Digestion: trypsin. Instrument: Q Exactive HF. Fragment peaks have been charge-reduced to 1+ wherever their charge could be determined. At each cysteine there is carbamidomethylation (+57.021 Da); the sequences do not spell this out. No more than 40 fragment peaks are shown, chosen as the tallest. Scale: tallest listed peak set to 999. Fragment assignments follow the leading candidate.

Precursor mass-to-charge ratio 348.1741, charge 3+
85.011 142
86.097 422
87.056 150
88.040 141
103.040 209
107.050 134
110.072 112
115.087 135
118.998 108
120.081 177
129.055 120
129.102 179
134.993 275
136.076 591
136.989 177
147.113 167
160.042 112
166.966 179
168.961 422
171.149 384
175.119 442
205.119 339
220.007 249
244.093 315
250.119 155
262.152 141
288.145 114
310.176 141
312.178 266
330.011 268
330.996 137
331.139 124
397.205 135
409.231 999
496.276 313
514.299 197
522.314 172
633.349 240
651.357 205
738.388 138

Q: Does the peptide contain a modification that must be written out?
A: No, none.

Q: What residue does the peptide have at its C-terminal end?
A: Arginine, written R.

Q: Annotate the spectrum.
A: 86.097 Imm-L/I, 87.056 a1, 88.040 Imm-D, 110.072 Imm-H, 136.076 Imm-Y, 175.119 y1, 205.119 y3²⁺, 244.093 internal DQ, 250.119 a2, 312.178 y2, 409.231 y3, 522.314 y4, 633.349 y5-NH3

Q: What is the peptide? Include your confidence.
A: NYDQLPHR (probable)

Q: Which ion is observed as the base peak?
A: The m/z 409.231 peak is y3, meaning the last 3 residues (PHR), charge 1+.

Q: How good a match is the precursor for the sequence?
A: m/z (calc) = 348.1737; error = +1.2 ppm.

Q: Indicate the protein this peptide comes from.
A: Putative glucokinase-2 (EMI2, Q04409, Saccharomyces cerevisiae), residues 354 to 361.